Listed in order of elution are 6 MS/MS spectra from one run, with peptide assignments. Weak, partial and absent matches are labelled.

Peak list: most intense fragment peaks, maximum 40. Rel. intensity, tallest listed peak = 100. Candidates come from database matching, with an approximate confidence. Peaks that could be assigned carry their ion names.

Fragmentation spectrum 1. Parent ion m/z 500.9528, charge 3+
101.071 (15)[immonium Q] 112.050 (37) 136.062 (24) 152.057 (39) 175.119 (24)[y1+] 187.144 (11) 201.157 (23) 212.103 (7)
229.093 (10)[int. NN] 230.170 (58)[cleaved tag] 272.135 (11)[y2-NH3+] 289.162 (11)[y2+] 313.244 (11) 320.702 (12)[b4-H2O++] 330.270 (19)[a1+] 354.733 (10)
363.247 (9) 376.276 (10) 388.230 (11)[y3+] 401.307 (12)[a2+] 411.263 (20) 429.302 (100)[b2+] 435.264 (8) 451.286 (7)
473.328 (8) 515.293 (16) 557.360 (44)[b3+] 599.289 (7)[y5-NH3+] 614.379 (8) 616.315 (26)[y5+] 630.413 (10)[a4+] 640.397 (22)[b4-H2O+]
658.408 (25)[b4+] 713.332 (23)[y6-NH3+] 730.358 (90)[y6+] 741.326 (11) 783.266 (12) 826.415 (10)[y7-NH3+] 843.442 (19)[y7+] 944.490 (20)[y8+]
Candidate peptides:
1) K[+229.1629]AQTLNNNVNR [0.98]

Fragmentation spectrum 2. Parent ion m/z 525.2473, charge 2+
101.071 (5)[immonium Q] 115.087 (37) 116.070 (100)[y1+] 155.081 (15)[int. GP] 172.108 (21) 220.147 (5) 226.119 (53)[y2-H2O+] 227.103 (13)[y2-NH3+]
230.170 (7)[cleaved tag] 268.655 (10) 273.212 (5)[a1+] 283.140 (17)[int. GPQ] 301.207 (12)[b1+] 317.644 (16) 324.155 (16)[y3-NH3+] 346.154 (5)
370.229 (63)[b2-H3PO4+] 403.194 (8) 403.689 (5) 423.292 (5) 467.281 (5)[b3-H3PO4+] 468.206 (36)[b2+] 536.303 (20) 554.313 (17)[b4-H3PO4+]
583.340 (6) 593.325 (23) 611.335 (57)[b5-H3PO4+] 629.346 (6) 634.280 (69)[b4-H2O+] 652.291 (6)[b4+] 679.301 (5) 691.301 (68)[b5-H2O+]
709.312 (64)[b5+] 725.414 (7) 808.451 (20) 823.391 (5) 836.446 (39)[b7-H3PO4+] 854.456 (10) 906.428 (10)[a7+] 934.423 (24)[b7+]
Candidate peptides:
1) [+229.1629]-AS[+79.9663]PSGPQP [0.99]

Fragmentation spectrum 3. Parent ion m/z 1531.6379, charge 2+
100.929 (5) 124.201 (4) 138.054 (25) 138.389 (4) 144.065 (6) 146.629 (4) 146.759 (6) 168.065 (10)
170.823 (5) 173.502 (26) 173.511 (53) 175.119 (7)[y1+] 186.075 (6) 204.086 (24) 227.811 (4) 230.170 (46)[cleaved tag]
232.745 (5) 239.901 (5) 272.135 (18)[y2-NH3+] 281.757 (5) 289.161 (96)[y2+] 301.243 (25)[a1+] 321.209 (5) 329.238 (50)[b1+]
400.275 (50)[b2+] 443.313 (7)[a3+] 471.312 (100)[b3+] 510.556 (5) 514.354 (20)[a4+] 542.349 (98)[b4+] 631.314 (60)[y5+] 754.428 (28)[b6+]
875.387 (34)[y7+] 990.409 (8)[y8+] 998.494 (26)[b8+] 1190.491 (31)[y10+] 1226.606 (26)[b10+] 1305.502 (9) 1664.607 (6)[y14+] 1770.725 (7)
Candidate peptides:
1) [+229.1629]-VAAAPDEDLDGDDEDDAEDEN[+0.9840]NIDNR [0.98]

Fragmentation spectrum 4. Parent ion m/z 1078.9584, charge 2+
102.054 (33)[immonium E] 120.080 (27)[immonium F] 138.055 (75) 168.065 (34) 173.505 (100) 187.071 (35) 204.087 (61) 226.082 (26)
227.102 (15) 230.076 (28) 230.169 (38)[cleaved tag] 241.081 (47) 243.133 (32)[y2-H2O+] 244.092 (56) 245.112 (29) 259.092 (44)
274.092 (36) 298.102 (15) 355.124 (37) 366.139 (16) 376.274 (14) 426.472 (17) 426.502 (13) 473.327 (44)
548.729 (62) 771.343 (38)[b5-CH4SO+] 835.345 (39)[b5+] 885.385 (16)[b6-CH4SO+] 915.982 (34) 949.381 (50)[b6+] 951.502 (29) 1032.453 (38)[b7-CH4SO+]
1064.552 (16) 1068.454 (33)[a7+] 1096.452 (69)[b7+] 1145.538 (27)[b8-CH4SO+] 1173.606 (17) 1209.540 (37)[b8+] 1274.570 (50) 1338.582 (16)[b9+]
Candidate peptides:
1) [+229.1629]-DNM[+15.9949]NDNFLEGEEENEL [0.85]

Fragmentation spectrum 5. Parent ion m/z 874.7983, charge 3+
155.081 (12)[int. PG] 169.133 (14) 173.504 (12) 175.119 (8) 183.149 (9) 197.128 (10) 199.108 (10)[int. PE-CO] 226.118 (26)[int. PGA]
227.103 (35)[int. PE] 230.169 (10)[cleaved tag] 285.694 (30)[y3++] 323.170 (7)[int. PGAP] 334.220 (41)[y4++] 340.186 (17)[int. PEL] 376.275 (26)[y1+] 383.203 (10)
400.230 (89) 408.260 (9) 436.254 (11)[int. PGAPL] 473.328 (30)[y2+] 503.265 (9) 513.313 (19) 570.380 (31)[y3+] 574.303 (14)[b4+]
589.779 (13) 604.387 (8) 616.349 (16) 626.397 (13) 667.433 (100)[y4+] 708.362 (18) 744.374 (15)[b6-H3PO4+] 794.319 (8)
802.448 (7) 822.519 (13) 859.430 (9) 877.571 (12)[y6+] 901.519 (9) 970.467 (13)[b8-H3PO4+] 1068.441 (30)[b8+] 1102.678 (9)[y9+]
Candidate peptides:
1) [+229.1629]-ATGDTS[+79.9663]PEPELLPGAPLPPPK[+229.1629] [0.70]
2) [+229.1629]-ATGDT[+79.9663]SPEPELLPGAPLPPPK[+229.1629] [0.20]

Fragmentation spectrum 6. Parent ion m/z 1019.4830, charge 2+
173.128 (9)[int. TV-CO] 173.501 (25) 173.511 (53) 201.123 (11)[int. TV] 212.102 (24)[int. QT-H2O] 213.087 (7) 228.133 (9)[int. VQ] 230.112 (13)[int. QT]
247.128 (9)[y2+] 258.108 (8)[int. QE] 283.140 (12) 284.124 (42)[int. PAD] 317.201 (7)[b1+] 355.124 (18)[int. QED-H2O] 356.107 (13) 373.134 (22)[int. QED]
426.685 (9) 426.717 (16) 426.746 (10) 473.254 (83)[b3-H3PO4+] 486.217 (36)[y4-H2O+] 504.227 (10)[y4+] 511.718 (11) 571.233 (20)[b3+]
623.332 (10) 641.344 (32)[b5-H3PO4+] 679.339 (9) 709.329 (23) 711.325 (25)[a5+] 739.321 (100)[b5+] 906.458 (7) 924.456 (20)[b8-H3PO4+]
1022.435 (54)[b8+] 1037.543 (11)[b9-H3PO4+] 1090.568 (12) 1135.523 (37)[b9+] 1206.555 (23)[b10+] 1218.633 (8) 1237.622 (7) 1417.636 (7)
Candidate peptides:
1) [+229.1629]-SSS[+79.9663]PAPADIAQTVQEDL [0.80]
2) [+229.1629]-SS[+79.9663]SPAPADIAQTVQEDL [0.15]

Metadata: Species of origin: Homo sapiens. Phosphoproteomic comparison of non-functioning pituitary neuroendocrine tumours grouped as non-invasive/non-recurrent, invasive and recurrent, aiming to find phosphorylation markers of recurrence after surgery. Tumour lysates were pooled per subgroup, TMT 4-plex labelled, combined, fractionated into 12 fractions and each fraction run in duplicate. The sample: material: pituitary tumour tissue; clinical group: non-functioning pituitary tumour; extract: TiO2 phosphopeptide enrichment; tmt channels: non-invasive/non-recurrent (126), invasive (127, 129), recurrent (130); fraction: bRPLC fraction 11. The proteins were cleaved with trypsin. Measured on LTQ Orbitrap (HCD).